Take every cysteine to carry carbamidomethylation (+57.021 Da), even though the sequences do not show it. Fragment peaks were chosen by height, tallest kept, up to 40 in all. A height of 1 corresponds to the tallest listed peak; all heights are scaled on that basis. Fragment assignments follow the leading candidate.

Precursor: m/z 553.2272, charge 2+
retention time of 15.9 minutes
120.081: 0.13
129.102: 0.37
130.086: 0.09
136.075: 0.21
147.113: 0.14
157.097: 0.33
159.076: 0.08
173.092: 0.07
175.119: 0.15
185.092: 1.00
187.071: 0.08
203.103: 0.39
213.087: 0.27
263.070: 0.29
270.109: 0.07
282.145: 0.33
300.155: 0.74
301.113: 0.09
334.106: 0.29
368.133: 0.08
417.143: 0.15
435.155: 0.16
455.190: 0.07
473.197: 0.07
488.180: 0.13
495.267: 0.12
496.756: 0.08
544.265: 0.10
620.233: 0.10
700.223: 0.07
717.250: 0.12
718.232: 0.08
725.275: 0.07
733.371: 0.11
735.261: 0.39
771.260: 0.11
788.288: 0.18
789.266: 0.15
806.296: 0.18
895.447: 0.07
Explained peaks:
y2+ +SP 203.10
y3+ +P 300.16
b2+ +M[Oxidation]D 263.07
b3+ +A 334.11
b4+ +T 435.16
b6+ +AN 620.23
b7+ +D 735.26
b8+ +A 806.30
y2-H2O+ 185.09
y3-H2O+ 282.15
b3-CH4SO+ 270.11
b4-H2O+ 417.14
b5-H2O+ 488.18
b7-H2O+ 717.25
b7-NH3+ 718.23
b8-H2O+ 788.29
b8-NH3+ 789.27
int DA-CO 159.08
int AT 173.09
int DA 187.07
int AND 301.11
Putative peptide: M[Oxidation]DATANDAPSP (very strong)
Elemental formula: C43H68N12O20S
Error: +0.4 ppm
Explained intensity: 66%
Protein: Protein disulfide-isomerase (PDIA3, A0A2B4RL32)
Location: 420-430
Organism: Stylophora pistillata
Neutral mass: 1104.440 Da
Specificity: one end was not made by the enzyme

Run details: The protease used was trypsin. Frag. method: HCD.